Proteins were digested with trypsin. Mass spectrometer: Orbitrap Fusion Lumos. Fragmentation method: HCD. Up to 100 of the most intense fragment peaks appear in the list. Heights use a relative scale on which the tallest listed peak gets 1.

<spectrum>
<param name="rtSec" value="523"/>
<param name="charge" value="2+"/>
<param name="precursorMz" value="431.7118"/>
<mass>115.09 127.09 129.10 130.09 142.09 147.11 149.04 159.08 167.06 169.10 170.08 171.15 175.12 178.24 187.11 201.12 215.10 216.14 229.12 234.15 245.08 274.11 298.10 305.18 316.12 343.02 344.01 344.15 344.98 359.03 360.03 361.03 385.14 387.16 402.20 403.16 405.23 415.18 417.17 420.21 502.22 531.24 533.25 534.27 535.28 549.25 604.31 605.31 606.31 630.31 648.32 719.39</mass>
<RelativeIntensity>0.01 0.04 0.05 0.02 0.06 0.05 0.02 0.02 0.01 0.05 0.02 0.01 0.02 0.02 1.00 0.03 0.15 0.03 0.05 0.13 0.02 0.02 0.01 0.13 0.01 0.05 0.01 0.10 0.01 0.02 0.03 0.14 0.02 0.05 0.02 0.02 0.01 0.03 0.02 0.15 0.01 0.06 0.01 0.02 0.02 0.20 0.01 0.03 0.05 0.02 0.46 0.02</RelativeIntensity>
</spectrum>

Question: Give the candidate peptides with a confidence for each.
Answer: DVVEDASK
P(correct): 0.99
Next best: none close

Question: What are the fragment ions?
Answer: y1-H2O 129.10; y1-NH3 130.09; y1 147.11; internal AS 159.08; a2 187.11; internal VE-CO 201.12; b2 215.10; y2-H2O 216.14; internal VE 229.12; y2 234.15; internal ED 245.08; internal DAS 274.11; y3 305.18; internal EDA 316.12; internal VED 344.15; y4-H2O 402.20; internal VEDA 415.18; y4 420.21; y5-H2O 531.24; y5 549.25; y6-H2O 630.31; y6 648.32

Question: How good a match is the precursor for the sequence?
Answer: With a calculated m/z of 431.7113, the error comes to +1.2 ppm.

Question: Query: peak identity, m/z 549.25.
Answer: That peak, m/z 549.25, is y5: the last 5 residues (EDASK), charge 1+.

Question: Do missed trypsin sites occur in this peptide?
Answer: No missed sites.

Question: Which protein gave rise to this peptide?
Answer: Uncharacterized protein (I4F81_004157, A0ACC3BU52, Pyropia yezoensis), residues 379 to 386.